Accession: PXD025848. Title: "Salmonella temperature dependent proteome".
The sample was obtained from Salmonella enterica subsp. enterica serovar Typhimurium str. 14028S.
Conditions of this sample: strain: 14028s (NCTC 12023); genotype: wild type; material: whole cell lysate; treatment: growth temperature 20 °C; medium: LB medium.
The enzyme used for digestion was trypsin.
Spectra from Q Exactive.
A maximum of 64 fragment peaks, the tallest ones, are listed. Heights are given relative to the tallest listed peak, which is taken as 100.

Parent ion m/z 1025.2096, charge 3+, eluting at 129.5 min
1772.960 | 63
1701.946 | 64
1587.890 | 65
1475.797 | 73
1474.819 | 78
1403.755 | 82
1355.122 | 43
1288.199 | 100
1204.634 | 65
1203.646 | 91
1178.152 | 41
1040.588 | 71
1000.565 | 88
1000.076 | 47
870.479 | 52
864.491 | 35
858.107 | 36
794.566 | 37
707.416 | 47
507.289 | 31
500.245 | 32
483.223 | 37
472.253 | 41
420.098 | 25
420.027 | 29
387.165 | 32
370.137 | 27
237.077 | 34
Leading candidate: ANSNIC(cam)TSQVLLANIASLYAVYHGPVGLK [0.90]
Modifications: carbamidomethylation on C6
Formula: C137H221N37O41S
Share of listed intensity explained: 57%
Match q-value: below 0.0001
Measured neutral mass: 3072.607 Da
Order taken from the database: A1-N4, C6-V10, S17-L18, A20-V21, H23-K29
Ion assignments:
| m/z | ion |
|---|---|
| 370.137 | b4-NH3 |
| 387.165 | b4 |
| 472.253 | a5 |
| 483.223 | b5-NH3 |
| 500.245 | b5 |
| 707.416 | y7 |
| 870.479 | y8 |
| 1000.076 | y19^2+ |
| 1040.588 | y10 |
| 1203.646 | y11 |
| 1403.755 | y13 |
| 1474.819 | y14 |
| 1587.890 | y15 |
| 1701.946 | y16 |
| 1772.960 | y17 |